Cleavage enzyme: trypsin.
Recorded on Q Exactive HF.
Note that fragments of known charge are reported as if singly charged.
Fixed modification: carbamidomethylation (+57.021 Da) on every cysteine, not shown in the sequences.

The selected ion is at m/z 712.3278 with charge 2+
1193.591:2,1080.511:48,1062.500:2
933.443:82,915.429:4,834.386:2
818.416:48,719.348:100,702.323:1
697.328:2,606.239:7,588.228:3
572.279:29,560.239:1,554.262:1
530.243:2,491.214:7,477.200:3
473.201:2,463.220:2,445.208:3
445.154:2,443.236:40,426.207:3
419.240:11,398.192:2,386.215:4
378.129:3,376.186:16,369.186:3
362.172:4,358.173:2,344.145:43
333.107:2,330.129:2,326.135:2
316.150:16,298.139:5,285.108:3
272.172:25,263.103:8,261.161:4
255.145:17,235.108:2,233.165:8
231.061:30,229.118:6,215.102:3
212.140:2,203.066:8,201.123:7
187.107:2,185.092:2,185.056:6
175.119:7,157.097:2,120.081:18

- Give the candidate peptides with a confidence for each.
  1. DDLFDVFEGNPR | 99%

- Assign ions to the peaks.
  y6 719.348 | y8 933.443 | y7 818.416 | y9 1080.511 | b3 344.145 | y4 443.236 | b2 231.061 | y5 572.279 | y2 272.172 | imm F 120.081 | y2-NH3 255.145 | internal-DLF 376.186 | a3 316.150 | internal-FD 263.103 | internal-LF-CO 233.165 | a2 203.066 | y1 175.119 | internal-DL-CO 201.123 | b4 491.214 | b5 606.239 | internal-DL 229.118 | y3 386.215 | internal-FDV 362.172 | y8-H2O 915.429 | internal-LF 261.161 | b5-H2O 588.228 | internal-DV 215.102 | y3-NH3 369.186 | y4-NH3 426.207 | y9-H2O 1062.500 | b3-H2O 326.135 | internal-FD-CO 235.108 | a4 463.220 | internal-DV-CO 187.107 | y10 1193.591 | b4-H2O 473.201 | y6-NH3 702.323

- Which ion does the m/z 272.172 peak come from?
  m/z 272.172 represents y2, namely the last 2 residues (PR), charge 1+.

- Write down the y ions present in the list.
  y1, y2, y3, y4, y5, y6, y7, y8, y9 and y10.

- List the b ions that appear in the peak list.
  b2, b3, b4 and b5.

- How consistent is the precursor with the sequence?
  Error in ppm: -0.4 (calculated m/z 712.3281).